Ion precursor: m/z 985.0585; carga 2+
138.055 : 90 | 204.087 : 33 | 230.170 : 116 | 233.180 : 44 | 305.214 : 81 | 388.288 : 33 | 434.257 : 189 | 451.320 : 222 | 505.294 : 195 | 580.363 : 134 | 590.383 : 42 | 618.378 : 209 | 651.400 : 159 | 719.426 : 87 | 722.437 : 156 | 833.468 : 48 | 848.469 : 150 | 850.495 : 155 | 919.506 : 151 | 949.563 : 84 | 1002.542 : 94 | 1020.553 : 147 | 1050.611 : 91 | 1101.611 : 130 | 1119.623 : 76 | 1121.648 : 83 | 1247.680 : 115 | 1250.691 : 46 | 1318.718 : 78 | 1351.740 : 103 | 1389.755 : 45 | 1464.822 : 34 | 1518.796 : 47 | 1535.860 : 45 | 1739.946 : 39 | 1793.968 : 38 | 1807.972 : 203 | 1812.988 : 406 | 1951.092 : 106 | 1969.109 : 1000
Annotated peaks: 451.32 y1 +K[+304.2071], 580.36 y2 +E, 651.40 y3 +A, 722.44 y4 +A, 850.50 y5 +Q, 949.56 y6 +V, 1050.61 y7 +T, 1121.65 y8 +A, 1250.69 y9 +E, 1351.74 y10 +T, 1464.82 y11 +I, 1535.86 y12 +A, 434.26 b1 +[+304.2071]-E, 505.29 b2 +A, 618.38 b3 +I, 719.43 b4 +T, 848.47 b5 +E, 919.51 b6 +A, 1020.55 b7 +T, 1119.62 b8 +V, 1247.68 b9 +Q, 1318.72 b10 +A, 1389.76 b11 +A, 1518.80 b12 +E, 833.47 y5-NH3, 1002.54 b7-H2O, 1101.61 b8-H2O, 590.38 a3, 1969.11 prec, 305.21 intact tag
Ranked matches:
1. [+304.2071]-EAITEATVQAAEK[+304.2071] [firm]
Modified residues: a TMTpro tag on the N-terminus and a TMTpro tag on K13 | Theoretical neutral mass: 1968.1025 Da | Share of listed intensity explained: 79% | Bond coverage: 12 of 12 | From protein: Vacuolar protein sorting-associated protein 13A isoform X1 (VPS13A, A0A9F2R6T9) | Position in protein: 1187-1199 | Taxon: Python bivittatus | Residues whose order the peaks leave open: none

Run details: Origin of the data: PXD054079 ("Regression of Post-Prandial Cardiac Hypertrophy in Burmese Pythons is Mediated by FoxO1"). The sample was sourced from Python bivittatus. Conditions of this sample: material: heart ventricle tissue; mixed: pooled feeding timepoints (TMT multiplex). The proteins were cleaved with trypsin. Instrument: Q Exactive HF-X. Fragments with a clear isotope pattern were recalculated as singly charged ions.